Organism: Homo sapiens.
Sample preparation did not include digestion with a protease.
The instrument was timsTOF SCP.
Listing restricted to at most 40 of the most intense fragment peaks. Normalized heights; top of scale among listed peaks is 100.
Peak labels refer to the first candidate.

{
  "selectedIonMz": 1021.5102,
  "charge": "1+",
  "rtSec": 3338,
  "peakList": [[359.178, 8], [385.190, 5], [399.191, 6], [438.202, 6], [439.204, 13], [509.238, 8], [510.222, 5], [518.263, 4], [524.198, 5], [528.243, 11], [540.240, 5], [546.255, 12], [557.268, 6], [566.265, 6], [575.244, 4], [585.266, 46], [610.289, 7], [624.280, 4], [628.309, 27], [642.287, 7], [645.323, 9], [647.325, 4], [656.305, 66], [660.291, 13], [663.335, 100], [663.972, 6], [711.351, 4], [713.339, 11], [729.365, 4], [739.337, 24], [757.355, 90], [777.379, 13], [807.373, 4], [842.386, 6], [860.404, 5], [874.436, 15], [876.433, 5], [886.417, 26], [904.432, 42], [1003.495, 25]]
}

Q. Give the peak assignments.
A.
y(6): 663.335
y(7) +N: 777.379
y(8) +P: 874.436
b(3) +FPN: 359.178
b(5) +PE: 585.266
b(6) +A: 656.305
b(7) +T: 757.355
b(8) +F: 904.432
y(6)-H2O: 645.323
b(4)-NH3: 439.204
b(7)-H2O: 739.337
b(8)-H2O: 886.417
a(5): 557.268
a(6): 628.309
a(7): 729.365
a(8): 876.433
prec-H2O: 1003.495
internal PEAT: 399.191
internal PNPE: 438.202
internal PNPEA: 509.238
internal PEATF: 546.255
internal PNPEAT: 610.289

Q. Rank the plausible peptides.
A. FPNPEATFV, probability 99%